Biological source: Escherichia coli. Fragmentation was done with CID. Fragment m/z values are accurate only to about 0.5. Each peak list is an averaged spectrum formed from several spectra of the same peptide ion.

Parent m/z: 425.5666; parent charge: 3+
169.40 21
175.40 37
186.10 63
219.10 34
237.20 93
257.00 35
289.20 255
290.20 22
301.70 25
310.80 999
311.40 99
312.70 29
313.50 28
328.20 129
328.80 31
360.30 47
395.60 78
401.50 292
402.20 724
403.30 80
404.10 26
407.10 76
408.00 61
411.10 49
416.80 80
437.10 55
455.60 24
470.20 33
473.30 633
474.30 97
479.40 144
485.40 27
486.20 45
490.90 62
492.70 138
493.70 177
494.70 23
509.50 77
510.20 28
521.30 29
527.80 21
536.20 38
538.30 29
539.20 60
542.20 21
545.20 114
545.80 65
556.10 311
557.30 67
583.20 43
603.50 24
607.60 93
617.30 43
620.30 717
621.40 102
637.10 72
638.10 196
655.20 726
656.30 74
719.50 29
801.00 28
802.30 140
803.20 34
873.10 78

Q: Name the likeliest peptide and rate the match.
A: NAAVEAVFALNR
Estimated confidence: 99%

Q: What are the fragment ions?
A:
ion	m/z
b2	186.10
y4 2+	237.20
b3	257.00
y2	289.20
y5 2+	310.80
b7 2+ or a4	328.20
y6 2+	360.30
b8 2+	401.50
y3	402.20
y3 M+1	403.30
y4	473.30
y4 M+1	474.30
b10 2+	493.70
y10 2+	545.20
b6	556.10
y5	620.30
y5 M+1	621.40
b7	655.20
b7 M+1	656.30
b8	802.30
b8 M+1	803.20

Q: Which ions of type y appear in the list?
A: y2, y3, y4, y5, y6 and y10.

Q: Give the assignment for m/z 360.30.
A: The m/z 360.30 peak is y6 2+, meaning the last 6 residues (VFALNR), charge 2+.

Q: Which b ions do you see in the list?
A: b2, b3, b6, b7, b8 and b10.

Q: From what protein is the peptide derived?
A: Lactaldehyde reductase (fucO, P0A9S1), residues 320 to 331.